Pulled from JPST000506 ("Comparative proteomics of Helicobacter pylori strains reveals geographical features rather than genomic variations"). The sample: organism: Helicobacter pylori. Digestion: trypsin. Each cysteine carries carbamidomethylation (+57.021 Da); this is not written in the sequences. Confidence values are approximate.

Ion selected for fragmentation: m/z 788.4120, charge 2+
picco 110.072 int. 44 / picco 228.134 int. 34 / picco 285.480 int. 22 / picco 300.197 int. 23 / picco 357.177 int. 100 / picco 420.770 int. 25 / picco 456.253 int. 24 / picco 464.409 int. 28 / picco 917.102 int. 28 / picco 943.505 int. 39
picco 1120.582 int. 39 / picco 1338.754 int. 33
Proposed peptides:
1. VQEVLSGQLGDM(+15.99)RK [60%]
Observed mass: 1574.809 Da
Fragment assignments:
mz,ion
228.134,b2
357.177,b3
456.253,b4
1120.582,y10